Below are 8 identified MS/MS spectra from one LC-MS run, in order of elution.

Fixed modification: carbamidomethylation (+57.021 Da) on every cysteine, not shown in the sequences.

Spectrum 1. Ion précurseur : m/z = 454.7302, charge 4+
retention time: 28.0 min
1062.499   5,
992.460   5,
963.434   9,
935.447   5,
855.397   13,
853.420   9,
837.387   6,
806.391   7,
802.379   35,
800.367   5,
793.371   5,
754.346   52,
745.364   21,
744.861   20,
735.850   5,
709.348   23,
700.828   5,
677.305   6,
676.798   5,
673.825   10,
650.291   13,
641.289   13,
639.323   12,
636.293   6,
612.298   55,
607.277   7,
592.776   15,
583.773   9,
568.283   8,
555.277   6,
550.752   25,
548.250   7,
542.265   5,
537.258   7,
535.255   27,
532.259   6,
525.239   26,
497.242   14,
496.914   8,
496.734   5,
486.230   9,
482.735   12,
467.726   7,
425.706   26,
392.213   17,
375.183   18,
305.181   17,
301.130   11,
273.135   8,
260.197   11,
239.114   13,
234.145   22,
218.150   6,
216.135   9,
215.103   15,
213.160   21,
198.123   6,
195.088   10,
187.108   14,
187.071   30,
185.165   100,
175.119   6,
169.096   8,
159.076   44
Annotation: 234.145: y2, 305.181: y3, 392.213: y4, 555.277: y5, 612.298: y6, 375.183: y7++, 425.706: y8++, 1062.499: y10, 673.825: y12++, 709.348: y13++, 744.861: y14++, 496.914: y14+++, 802.379: y15++, 535.255: y15+++, 568.283: y16+++, 213.160: b2, 216.135: y2-H2O, 700.828: y13-NH3++, 735.850: y14-H2O++, 793.371: y15-H2O++, 185.165: a2, 159.076: internal SA, 187.071: internal DA, 187.108: internal VD-CO, 195.088: internal HG, 215.103: internal VD, 239.114: internal TH, 745.364: y14++ iso1
Top hit: LVDAAQRPDTHGYSASK (confidence 99%)
Molecular formula: C77H122N24O27; Precursor error: +0.3 ppm; Precursor neutral mass: 1814.892 Da; Order not fixed by the main ion series: Q6-R7, P8-D9, S16-K17

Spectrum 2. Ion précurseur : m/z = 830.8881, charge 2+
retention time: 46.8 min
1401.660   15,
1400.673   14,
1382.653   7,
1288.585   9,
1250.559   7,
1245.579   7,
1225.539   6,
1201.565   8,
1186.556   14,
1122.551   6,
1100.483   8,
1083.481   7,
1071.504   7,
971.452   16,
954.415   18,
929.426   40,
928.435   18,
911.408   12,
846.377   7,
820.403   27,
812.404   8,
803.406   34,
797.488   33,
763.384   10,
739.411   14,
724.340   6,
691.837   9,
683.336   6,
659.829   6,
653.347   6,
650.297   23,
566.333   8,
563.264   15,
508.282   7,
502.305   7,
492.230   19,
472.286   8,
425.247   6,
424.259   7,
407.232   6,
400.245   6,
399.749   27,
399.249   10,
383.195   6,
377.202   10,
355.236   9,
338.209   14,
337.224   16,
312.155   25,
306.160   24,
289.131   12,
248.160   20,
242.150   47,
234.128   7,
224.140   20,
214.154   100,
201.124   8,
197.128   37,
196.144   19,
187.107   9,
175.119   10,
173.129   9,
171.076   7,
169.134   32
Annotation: 175.119: y1, 472.286: y4, 803.406: y7, 1250.559: y11, 312.155: b3, 739.411: y7-CH4SO, 1186.556: y11-CH4SO, 187.107: a2
Top hit: DVPVDANM[+15.9949]PM[+15.9949]SPTVR (confidence 90%)
Molecular formula: C68H113N19O25S2; Precursor error: +1.2 ppm; Precursor neutral mass: 1659.762 Da; Order not fixed by the main ion series: D1-P3, D5-M8, P9-S11, P12-V14

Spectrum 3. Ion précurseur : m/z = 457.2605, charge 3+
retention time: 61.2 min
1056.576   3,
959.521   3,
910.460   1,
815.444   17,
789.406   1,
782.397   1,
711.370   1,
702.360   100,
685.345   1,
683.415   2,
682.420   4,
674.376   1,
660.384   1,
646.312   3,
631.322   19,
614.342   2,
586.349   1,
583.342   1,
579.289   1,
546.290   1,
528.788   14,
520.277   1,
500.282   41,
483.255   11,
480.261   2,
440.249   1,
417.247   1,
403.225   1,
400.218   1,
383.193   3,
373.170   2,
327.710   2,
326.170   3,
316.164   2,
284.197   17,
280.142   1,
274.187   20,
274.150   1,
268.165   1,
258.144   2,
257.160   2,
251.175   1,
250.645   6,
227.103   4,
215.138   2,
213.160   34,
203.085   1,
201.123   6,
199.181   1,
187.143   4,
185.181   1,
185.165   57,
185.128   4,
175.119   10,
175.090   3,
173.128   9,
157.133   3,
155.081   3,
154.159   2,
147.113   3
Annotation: 147.113: y1, 417.247: y4, 546.290: y5, 674.376: y6, 789.406: y7, 959.521: y9, 480.261: y9++, 1056.576: y10, 528.788: y10++, 201.123: b2, 257.160: y2-H2O, 258.144: y2-NH3, 400.218: y4-NH3, 520.277: y10-NH3++, 173.128: a2
Top hit: ISLPGLDKEAAQK (confidence 90%)
Molecular formula: C60H104N16O20; Precursor error: -1.2 ppm; Precursor neutral mass: 1368.760 Da; Order not fixed by the main ion series: I1-S2, G5-L6, A10-Q12
Probably co-isolated: VLAMPEVR, charge 2, m/z 457.76; its peaks: 175.119: y1, 213.160: b2, 274.187: y2, 284.197: b3, 500.282: y4, 631.322: y5, 702.360: y6, 815.444: y7

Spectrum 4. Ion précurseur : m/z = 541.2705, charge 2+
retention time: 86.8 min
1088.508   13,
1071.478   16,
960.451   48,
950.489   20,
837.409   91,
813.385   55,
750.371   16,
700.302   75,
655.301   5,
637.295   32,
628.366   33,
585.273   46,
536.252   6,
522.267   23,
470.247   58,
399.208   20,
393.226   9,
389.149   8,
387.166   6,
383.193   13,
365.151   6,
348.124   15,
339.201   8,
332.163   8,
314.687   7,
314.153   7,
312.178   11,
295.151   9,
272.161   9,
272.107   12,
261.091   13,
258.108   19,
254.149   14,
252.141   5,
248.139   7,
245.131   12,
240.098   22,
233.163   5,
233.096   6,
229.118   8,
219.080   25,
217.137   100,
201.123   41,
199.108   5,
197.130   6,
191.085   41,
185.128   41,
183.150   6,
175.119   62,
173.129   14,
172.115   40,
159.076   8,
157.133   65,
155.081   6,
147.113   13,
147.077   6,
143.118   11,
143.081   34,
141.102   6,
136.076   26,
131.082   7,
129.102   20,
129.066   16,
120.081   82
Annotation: 175.119: y1, 393.226: y3, 522.267: y4, 637.295: y5, 750.371: y6, 837.409: y7, 950.489: y8, 245.131: b2, 332.163: b3, 314.153: b3-H2O, 217.137: a2, 120.081: imm. F
Top hit: MLSIDEAFR (confidence 99%)
Molecular formula: C47H76N12O15S; Precursor error: -0.9 ppm; Precursor neutral mass: 1080.526 Da; Order not fixed by the main ion series: A7-F8
Probably co-isolated: IASMEQFLDDASHR, charge 3, m/z 540.59; its peaks: 185.128: b2, 272.161: b3, 312.178: y2, 399.208: y3, 470.247: y4, 585.273: y5, 700.302: y6, 813.385: y7, 960.451: y8, 1088.508: y9

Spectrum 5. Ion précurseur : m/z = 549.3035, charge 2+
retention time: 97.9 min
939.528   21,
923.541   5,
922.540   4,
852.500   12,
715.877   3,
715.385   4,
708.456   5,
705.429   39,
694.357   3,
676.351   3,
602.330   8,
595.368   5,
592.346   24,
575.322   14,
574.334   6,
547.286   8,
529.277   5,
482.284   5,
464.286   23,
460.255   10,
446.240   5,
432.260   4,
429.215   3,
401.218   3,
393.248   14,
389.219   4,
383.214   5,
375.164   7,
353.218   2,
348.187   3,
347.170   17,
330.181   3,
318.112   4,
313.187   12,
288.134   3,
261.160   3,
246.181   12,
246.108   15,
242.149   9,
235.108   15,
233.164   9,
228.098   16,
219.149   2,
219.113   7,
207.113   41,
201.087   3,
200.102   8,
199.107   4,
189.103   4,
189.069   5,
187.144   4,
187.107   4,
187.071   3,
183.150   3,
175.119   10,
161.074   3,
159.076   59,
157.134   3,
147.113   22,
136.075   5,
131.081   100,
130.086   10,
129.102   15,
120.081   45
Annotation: 147.113: y1, 246.181: y2, 393.248: y3, 464.286: y4, 592.346: y5, 705.429: y6, 353.218: y6++, 852.500: y7, 939.528: y8, 159.076: b2, 246.108: b3, 129.102: y1-H2O, 130.086: y1-NH3, 575.322: y5-NH3, 228.098: b3-H2O, 375.164: b4-H2O, 131.081: a2, 200.102: internal QA, 207.113: internal SF-CO, 219.113: internal AF, 233.164: internal FI-CO, 235.108: internal SF, 242.149: internal IQ, 261.160: internal FI, 313.187: internal IQA, 347.170: internal QAF, 389.219: internal FIQ, 446.240: internal QAFV, 460.255: internal FIQA, 120.081: imm. F
Top hit: SASFIQAFVK (confidence 99%)
Molecular formula: C52H80N12O14; Precursor error: +0.7 ppm; Precursor neutral mass: 1096.592 Da; Order not fixed by the main ion series: S1-A2
Probably co-isolated: MGEMGDVDVLLVHAR, charge 3, m/z 547.94; its peaks: 175.119: y1, 189.069: b2, 318.112: b3, 383.214: y3, 482.284: y4, 595.368: y5, 922.540: y8

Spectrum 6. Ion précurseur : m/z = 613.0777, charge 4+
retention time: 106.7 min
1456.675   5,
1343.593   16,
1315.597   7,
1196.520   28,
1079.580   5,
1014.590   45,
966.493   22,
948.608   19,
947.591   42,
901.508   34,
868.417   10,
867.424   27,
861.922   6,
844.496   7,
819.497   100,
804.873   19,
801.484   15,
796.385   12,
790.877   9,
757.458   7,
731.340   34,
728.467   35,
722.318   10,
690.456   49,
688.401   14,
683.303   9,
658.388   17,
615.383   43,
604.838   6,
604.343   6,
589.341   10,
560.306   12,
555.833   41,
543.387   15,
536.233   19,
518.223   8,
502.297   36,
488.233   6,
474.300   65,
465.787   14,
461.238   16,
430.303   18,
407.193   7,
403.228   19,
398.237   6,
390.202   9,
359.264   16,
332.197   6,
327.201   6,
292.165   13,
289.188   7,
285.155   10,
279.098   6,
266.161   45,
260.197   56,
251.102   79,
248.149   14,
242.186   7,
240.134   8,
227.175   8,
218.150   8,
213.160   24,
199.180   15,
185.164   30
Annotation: 218.150: y2, 289.188: y3, 403.228: y4, 502.297: y5, 615.383: y6, 728.467: y7, 266.161: b2, 731.340: b13++, 804.873: b14++, 248.149: b2-H2O
Top hit: HKPEFTPHVDTGDFIIIVNAAK (confidence 90%)
Molecular formula: C113H173N29O32; Precursor error: +0.6 ppm; Precursor neutral mass: 2448.282 Da; Order not fixed by the main ion series: H1-K2, P3-D13, A21-K22
Probably co-isolated: DYKEFLAVLK, charge 2, m/z 613.34; its peaks: 260.197: y2, 279.098: b2, 359.264: y3, 407.193: b3, 430.303: y4, 536.233: b4, 543.387: y5, 683.303: b5, 690.456: y6, 796.385: b6, 819.497: y7, 867.424: b7, 947.591: y8, 966.493: b8, 1079.580: b9

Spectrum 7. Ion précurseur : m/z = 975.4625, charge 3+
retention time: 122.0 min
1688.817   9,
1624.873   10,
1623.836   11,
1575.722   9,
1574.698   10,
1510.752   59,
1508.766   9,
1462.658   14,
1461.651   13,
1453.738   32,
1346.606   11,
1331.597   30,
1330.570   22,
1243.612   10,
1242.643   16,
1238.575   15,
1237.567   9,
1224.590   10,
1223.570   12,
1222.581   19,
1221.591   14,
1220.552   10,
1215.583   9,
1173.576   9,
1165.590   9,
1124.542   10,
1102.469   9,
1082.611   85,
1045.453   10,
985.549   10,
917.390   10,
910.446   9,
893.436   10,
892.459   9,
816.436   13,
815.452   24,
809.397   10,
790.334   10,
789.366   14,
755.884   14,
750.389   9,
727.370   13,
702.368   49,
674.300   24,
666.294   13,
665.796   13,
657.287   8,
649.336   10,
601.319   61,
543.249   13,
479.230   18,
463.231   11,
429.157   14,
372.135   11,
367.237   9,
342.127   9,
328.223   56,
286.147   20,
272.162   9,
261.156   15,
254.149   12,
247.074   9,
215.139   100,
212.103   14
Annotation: 261.156: y2, 479.230: y4, 649.336: y6, 750.389: y7, 1237.567: y13, 674.300: b5, 917.390: b7, 1045.453: b8, 1102.469: b9, 1330.570: b11, 665.796: b11++, 1461.651: b12, 1574.698: b13, 1223.570: b23++, 1173.576: y13-CH4SO, 1220.552: y13-NH3, 657.287: b5-NH3, 666.294: b11++ iso1, 1462.658: b12 iso1
Top hit: AREWMDQQGLDMLLGGTNSATGLAM[+15.9949]NK (confidence 90%)
Molecular formula: C121H198N36O42S3; Precursor error: +1.0 ppm; Precursor neutral mass: 2923.366 Da; Order not fixed by the main ion series: A1-M5, D6-Q7, L10-D11, G15-A20, G22-L23, A24-M25, N26-K27

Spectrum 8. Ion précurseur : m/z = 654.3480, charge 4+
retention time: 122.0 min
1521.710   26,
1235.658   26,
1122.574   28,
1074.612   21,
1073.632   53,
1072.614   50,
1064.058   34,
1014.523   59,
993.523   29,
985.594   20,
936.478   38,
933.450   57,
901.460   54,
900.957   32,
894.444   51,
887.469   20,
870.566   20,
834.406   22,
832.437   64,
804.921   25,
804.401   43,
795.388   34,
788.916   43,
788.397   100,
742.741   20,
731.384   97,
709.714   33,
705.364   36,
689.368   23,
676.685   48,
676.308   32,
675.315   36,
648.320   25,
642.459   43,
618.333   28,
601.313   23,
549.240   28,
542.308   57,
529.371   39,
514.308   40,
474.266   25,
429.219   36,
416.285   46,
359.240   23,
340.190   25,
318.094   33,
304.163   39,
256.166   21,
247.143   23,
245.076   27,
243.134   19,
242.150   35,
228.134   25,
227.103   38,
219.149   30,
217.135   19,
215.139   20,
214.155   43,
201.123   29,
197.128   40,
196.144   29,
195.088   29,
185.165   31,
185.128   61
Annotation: 705.364: y6, 834.406: y7, 1521.710: y13, 1014.523: y18++, 676.685: y18+++, 1064.058: y19++, 709.714: y19+++, 185.128: b2, 242.150: b3, 214.155: a3
Top hit: LAGVFVAIGHKPNTDLFEGQLEMK (confidence 90%)
Molecular formula: C119H188N30O34S; Precursor error: +0.2 ppm; Precursor neutral mass: 2613.363 Da; Order not fixed by the main ion series: L1-A2, V4-F5, A7-K11, P12-F17, G19-K24
Probably co-isolated: KVM[+15.9949]DAGGLVSDDIIIGLVK, charge 3, m/z 653.70; its peaks: 529.371: y5, 642.459: y6, 675.315: b7, 788.397: b8, 870.566: y8, 887.469: b9, 985.594: y9

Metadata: The sample material stems from Cupriavidus metallidurans CH34. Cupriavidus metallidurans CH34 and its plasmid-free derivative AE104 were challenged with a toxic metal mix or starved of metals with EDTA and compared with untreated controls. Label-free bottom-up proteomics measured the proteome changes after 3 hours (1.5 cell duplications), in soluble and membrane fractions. Recorded for this sample: medium: Tris-buffered mineral salt medium with sodium gluconate. The proteins were cleaved with trypsin. Instrument = Orbitrap Exploris 480; fragmentation = HCD.